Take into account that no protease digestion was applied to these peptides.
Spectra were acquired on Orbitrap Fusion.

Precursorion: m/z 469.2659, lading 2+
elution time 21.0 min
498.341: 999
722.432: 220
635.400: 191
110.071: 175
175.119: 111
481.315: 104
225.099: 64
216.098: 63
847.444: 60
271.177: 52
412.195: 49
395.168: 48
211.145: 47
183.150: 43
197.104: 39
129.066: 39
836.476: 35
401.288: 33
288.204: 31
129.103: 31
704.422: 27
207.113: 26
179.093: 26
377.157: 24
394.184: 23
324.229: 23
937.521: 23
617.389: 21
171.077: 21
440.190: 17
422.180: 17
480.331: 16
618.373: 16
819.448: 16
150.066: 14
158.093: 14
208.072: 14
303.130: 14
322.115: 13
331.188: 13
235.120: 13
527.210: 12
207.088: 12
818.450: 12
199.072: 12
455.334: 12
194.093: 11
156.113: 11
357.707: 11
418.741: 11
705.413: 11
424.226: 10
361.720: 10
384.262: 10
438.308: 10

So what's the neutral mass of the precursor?
From (m/z − 1.00728) × 2 we get 936.517 Da.

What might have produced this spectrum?
  TNSHPILR (99%)

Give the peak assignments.
110.071 imm(H), 158.093 y1-NH3, 175.119 y1, 183.150 int(PI-CO), 197.104 int(SH-CO), 199.072 b2-NH3, 207.088 int(SH-H2O), 211.145 int(PI), 216.098 b2, 225.099 int(SH), 235.120 int(HP), 271.177 y2-NH3, 288.204 y2, 303.130 b3, 324.229 int(PIL), 361.720 y6(2+), 384.262 y3-NH3, 401.288 y3, 412.195 a4, 418.741 y7(2+), 422.180 b4-H2O, 440.190 b4, 480.331 y4-H2O, 481.315 y4-NH3, 498.341 y4, 618.373 y5-NH3, 635.400 y5, 704.422 y6-H2O, 722.432 y6, 819.448 y7-NH3, 836.476 y7, 937.521 precursor